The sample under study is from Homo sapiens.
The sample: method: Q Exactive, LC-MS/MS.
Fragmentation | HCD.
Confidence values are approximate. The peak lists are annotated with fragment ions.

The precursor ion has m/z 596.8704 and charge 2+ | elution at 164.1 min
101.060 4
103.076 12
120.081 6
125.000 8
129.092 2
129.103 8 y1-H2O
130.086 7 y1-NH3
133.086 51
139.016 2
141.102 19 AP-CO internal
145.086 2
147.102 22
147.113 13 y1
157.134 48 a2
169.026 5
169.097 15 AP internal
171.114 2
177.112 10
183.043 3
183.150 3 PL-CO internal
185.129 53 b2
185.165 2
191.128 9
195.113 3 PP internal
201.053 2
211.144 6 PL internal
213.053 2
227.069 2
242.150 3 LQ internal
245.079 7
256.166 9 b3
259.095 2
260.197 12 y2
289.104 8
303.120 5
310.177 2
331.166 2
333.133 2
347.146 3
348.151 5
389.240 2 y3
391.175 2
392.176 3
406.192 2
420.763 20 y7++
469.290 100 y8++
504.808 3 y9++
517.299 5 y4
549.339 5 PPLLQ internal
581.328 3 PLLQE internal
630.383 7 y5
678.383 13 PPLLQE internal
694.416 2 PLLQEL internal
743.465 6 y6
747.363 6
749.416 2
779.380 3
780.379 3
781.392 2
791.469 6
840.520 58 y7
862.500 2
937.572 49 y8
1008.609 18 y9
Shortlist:
1. AIAPPLLQELK [99%]
PTMs: none | Chemical formula: C56H97N13O15 | Calculated monoisotopic mass: 1191.7227 Da | Mass error: +3.0 ppm | Explained intensity: 69% | Bonds covered: 9 of 10 | Protein: Fatty acid synthase (FASN, P49327) | Organism: Homo sapiens